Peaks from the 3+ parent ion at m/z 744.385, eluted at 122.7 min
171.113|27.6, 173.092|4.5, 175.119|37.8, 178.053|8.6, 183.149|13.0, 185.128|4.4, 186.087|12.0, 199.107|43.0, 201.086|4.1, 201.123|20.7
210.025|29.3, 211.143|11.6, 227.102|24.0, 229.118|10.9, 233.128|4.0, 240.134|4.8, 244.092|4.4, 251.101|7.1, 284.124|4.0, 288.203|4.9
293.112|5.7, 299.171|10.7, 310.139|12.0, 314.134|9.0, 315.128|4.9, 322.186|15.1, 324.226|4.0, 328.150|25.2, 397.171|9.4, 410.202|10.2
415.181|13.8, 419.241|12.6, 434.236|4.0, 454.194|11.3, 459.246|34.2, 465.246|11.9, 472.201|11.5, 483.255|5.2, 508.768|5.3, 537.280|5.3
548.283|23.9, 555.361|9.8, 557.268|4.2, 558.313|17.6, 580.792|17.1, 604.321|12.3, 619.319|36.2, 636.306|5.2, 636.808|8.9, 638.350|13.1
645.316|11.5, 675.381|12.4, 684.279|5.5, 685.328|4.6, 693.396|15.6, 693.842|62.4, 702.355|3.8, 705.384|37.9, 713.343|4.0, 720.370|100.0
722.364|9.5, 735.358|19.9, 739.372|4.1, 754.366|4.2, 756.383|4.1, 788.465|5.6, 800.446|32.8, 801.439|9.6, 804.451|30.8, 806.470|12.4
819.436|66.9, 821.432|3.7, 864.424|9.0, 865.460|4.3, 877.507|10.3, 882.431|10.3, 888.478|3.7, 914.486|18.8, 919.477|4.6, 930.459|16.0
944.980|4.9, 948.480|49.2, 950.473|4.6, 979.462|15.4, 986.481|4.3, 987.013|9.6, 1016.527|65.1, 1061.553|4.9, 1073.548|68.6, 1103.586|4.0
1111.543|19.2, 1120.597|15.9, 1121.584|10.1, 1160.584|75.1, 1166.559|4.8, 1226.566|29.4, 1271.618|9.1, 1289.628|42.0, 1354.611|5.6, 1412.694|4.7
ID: EKGPAPILAQDYEVTAEMLR (99%)
Modified residues: none
Calculated mass: 2230.1304 Da
Share of listed intensity explained: 34%
Cleavages seen: 14 of 19
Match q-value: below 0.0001
Organism: Pseudomonas aeruginosa
Measured neutral mass: 2230.133 Da
Residues whose order the peaks leave open: E1-A5, P6-I7
Fragment matches: 175.119 y1, 233.128 b5-H2O 2+, 240.134 b2-H2O, 288.203 y2, 315.128 internal-AQD, 324.226 internal-PIL, 419.241 y3, 465.246 b5-H2O, 483.255 b5, 548.283 y4, 619.319 y5, 638.350 internal-PILAQD, 675.381 b7-H2O, 693.396 b7, 702.355 y6-H2O, 713.343 y12 2+, 720.370 y6, 756.383 b14 2+, 788.465 b8-H2O, 801.439 y7-H2O, 806.470 b8, 819.436 y7, 877.507 b9, 930.459 y8-H2O, 948.480 y8, 950.473 y17-NH3 2+, 1103.586 b11-NH3, 1111.543 y9, 1120.597 b11, 1226.566 y10, 1354.611 y11, 1412.694 b13

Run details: Taxon: Pseudomonas aeruginosa PAO1. Experimental condition: strain: PAO1; material: cell lysate; medium: iron-starvation medium. Proteolysis: trypsin. The mass spectrometer was Q Exactive.